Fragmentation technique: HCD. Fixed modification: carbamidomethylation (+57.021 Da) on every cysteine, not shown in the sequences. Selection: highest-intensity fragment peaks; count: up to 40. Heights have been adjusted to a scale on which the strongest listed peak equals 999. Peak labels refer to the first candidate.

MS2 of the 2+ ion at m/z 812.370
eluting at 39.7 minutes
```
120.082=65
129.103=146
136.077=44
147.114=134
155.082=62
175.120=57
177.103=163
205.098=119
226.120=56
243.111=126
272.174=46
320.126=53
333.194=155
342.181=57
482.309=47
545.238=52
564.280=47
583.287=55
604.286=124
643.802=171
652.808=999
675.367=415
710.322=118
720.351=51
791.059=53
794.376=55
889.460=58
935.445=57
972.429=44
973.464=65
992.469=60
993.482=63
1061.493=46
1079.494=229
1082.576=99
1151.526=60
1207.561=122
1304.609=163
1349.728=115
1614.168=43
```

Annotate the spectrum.
y12++ at 652.808, y9+ at 1079.494, y12-H2O++ at 643.802, y12+ at 1304.609, a2+ at 177.103, y2+ at 333.194, y1-H2O+ at 129.103, y1+ at 147.114, y11++ at 604.286, y11+ at 1207.561, b2+ at 205.098, y13++ at 710.322, immonium F at 120.082, internal-PG at 155.082, y8+ at 992.469, y7+ at 935.445, internal-PGA at 226.120, y4+ at 583.287, b3+ at 320.126, b6+ at 545.238, y5+ at 720.351, y9-H2O+ at 1061.493, immonium Y at 136.077

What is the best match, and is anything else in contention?
GFDPGASGSQHSYWK [near certain, 99%]

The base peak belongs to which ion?
The peak at m/z 652.808 is y12++: the last 12 residues (PGASGSQHSYWK), charge 2+.